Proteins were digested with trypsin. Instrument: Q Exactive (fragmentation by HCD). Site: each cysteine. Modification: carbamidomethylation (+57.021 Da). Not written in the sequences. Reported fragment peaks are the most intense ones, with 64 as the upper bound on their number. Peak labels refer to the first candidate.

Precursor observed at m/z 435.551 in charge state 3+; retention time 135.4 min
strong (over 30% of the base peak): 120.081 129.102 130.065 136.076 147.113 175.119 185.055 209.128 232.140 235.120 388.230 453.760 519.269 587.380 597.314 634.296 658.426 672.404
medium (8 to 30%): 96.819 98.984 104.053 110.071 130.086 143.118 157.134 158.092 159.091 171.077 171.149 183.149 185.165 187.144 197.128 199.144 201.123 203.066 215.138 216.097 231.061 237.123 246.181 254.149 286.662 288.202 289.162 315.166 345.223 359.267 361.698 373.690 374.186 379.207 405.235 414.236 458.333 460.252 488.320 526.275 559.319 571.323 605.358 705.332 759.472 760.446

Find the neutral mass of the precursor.
1303.631 Da, which is the difference m/z − 1.00728 multiplied by 3.

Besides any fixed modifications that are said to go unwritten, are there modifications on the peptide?
No, nothing to report.

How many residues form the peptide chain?
11 residues long.

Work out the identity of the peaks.
- y1, 175.119
- y2, 289.162
- y3, 388.230
- y4, 519.269
- y5, 634.296
- y6, 705.332
- b2, 199.144
- b4, 414.236
- y1-17, 158.092
- a2, 171.149
- VNT internal, 315.166
- imm M, 104.053
- imm W, 159.091

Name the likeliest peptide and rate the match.
VVNTWADMVNR [99%]

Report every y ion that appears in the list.
y1, y2, y3, y4, y5 and y6.

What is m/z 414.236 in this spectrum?
The ion at m/z 414.236 is b4, corresponding to the first 4 residues (VVNT), charge 1+.

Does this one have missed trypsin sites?
No site was missed.

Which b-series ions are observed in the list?
b2 and b4.